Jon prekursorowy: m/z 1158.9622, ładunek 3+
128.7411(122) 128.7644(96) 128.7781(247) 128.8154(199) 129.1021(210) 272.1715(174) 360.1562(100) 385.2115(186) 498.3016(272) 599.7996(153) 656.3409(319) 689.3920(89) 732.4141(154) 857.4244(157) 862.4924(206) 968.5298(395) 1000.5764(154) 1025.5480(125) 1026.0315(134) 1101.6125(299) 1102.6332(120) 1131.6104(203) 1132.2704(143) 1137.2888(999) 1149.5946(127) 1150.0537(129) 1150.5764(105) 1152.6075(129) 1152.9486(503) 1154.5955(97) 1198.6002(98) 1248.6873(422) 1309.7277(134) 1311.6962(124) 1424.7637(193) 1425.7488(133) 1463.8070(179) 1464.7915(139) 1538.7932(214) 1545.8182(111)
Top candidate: RLDIPM(+15.99)DQVDLLNPDFLSKFTSETGKILPR
How sure: probable, 90%
Precursor error: +12.1 ppm
Intensity explained: 43%
Bond coverage: 11 of 29
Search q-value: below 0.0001
What each peak is: 272.17 is y2, 1000.58 is y9, 1101.61 is y10, 1248.69 is y11, 1463.81 is y13, 732.41 is y13(2+), 862.49 is y15(2+), 968.53 is y17(2+), 1025.55 is y18(2+), 1309.73 is y23(2+), 498.30 is b4, 857.42 is b7, 1425.75 is b12, 1545.82 is b27(2+), 1152.95 is prec-H2O(3+), 360.16 is internal-PDF

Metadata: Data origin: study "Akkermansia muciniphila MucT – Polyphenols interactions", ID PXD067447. The sample originates from Akkermansia muciniphila ATCC BAA-835. The sample: strain: MucT (ATCC BAA-835); material: cells; medium: basal medium; treatment: vehicle control; time: 12 h. Enzyme used for proteolysis: trypsin. Spectra from Orbitrap Exploris 480, fragmentation method HCD.